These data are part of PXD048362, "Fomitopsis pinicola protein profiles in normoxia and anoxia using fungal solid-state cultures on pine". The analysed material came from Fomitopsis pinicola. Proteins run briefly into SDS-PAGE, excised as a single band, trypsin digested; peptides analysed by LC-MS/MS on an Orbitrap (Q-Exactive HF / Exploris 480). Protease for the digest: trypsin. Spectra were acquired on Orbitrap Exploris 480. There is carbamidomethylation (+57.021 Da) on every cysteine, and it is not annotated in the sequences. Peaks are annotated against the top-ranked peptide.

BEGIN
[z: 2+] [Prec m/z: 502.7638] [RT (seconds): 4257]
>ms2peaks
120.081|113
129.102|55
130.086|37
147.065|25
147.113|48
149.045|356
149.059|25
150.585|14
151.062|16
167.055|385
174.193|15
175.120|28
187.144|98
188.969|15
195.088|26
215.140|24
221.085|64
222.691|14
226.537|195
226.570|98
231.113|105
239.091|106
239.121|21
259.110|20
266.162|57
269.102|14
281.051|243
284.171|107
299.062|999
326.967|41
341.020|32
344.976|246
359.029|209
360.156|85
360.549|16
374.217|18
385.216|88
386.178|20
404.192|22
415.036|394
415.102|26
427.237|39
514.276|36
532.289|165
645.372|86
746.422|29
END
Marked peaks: {"532.289": "y4", "120.081": "Imm-F", "284.171": "y2", "231.113": "a2", "385.216": "y3", "645.372": "y5", "360.156": "b3", "266.162": "y2-H2O", "129.102": "y1-H2O", "147.113": "y1", "130.086": "y1-NH3", "514.276": "y4-H2O", "746.422": "y6", "259.110": "b2"}
Potential peptides:
* [Gln->pyro-Glu]-QFTLFTHK (very strong, 99%)
Mods: cyclisation to pyroglutamate on the N-terminus
Chemical formula: C49H69N11O12
Calculated mass: 1003.5127 Da
Precursor error: +0.3 ppm
Protein match: glutathione transferase (FOMPIDRAFT_145952, S8EYW8)
Neutral mass: 1003.513 Da
Stretches of unproven order: Q1-F2